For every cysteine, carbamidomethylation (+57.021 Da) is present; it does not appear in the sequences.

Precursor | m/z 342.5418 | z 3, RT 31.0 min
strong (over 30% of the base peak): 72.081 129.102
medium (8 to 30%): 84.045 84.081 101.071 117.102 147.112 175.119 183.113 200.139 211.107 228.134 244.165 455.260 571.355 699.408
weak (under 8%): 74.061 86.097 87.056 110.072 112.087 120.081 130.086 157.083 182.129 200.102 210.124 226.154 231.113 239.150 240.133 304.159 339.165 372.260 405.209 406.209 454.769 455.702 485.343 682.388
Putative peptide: VQVQAQKPK
Conf.: secure
Chemical formula: C45H80N14O13; Source protein: SRA stem-loop-interacting RNA-binding protein, mitochondrial (SLIRP, G7MYX2); Location: 89-97; Taxon: Macaca mulatta; Order not shown by the fragments: V1-Q2, A5-Q6
Fragment ions: 72.081 is immonium V, 129.102 is y1-H2O, 244.165 is y2, 84.081 is immonium K-NH3, 571.355 is y5, 84.045 is immonium Q-NH3, 228.134 is b2, 101.071 is immonium Q, 211.107 is b2-NH3, 147.112 is y1, 200.139 is a2, 455.260 is b4, 699.408 is y6, 682.388 is y6-NH3, 372.260 is y3, 226.154 is y2-H2O, 130.086 is y1-NH3, 200.102 is internal-QA, 74.061 is y1^2, 210.124 is b2-H2O

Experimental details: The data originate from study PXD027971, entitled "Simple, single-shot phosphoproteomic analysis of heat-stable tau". Organisms in this study: Macaca mulatta and Rattus norvegicus. Digestion: trypsin. Acquired on Q Exactive.